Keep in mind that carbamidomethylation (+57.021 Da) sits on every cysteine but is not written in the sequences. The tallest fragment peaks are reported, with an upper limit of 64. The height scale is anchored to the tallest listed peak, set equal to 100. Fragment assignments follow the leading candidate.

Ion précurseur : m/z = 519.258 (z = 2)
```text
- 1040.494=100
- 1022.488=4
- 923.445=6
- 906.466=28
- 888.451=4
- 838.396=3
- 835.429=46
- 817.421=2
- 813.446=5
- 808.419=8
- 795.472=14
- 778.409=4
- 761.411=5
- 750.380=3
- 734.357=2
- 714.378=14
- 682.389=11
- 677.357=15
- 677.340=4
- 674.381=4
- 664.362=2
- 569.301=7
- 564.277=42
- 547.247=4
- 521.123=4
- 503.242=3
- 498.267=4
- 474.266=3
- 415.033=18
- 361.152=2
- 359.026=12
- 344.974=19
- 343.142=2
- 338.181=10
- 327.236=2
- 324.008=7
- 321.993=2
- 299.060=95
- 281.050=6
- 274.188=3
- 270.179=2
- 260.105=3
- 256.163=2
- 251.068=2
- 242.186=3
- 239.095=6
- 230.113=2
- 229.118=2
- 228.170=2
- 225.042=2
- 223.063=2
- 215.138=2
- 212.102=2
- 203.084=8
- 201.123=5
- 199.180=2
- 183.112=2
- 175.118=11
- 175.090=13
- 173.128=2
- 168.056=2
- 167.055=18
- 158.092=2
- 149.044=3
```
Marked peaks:
m/z 835.429: y7
m/z 564.277: y4
m/z 906.466: y8
m/z 677.357: y5
m/z 175.090: a2
m/z 175.118: y1
m/z 338.181: y2
m/z 203.084: b2
m/z 778.409: y6
m/z 888.451: y8-H2O
m/z 547.247: y4-NH3
m/z 260.105: b3
m/z 343.142: b4-H2O
m/z 212.102: int AGT-H2O
m/z 817.421: y7-H2O
m/z 230.113: int AGT
m/z 361.152: b4
m/z 158.092: y1-NH3
Best match: MAGTLPEYR [very high, 99%]
PTMs: none | Chemical formula: C45H72N12O14S | Monoisotopic mass: 1036.5012 Da | Matched intensity: 32% | Bond coverage: 7 of 8 | Source protein: Glycine N-acyltransferase (GLYAT, Q6IB77) | Precursor neutral mass: 1036.501 Da | Stretches of unproven order: P6-E7

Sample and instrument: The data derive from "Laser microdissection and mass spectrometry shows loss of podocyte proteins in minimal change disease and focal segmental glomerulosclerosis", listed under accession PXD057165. Taxon: Homo sapiens. Observational proteomic study comparing podocyte proteins in laser-microdissected glomeruli from kidney biopsies of adults with minimal change disease and primary focal segmental glomerulosclerosis against membranous nephropathy (proteinuric control) and time-zero kidney transplant biopsies (nonproteinuric control). Each case was processed and analysed separately by label-free LC-MS/MS. The sample: material: kidney glomeruli (laser-microdissected, FFPE biopsy); clinical group: membranous nephropathy. Proteins were digested with trypsin. Tandem mass spectra were obtained on Q Exactive.